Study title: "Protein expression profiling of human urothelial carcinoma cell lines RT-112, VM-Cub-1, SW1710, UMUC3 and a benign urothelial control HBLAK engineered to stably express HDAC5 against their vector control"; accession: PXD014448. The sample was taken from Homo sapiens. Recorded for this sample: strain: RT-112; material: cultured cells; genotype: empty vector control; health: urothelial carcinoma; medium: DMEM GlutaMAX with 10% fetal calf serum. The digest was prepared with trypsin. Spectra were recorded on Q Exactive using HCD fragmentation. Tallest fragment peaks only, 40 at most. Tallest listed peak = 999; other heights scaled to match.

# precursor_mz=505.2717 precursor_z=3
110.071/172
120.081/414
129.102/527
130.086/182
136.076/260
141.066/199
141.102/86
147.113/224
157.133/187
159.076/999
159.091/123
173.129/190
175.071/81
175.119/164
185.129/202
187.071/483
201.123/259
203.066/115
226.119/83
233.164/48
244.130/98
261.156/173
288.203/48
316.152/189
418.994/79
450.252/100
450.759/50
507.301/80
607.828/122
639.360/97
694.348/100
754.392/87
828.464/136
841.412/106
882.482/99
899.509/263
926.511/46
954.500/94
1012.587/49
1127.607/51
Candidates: {"DALSDLALH[Carbamidomethyl]FLNK": "fair, 70%", "none of these": "speculative, 30%"}
Precursor neutral mass: 1512.793 Da
Fragment ions: immonium H = 110.071, immonium F = 120.081, y(1)-H2O = 129.102, y(1)-NH3 = 130.086, y(1) = 147.113, int AL-CO = 157.133, a(2) = 159.076, int LS-CO = 173.129, int SD-CO = 175.071, int AL = 185.129, b(2) = 187.071, int LS = 201.123, int SD = 203.066, y(2)-NH3 = 244.130, y(2) = 261.156, y(7)++ = 450.252, y(10)++ = 607.828, y(6) = 828.464, y(7)-NH3 = 882.482, y(7) = 899.509, y(8) = 1012.587, y(9) = 1127.607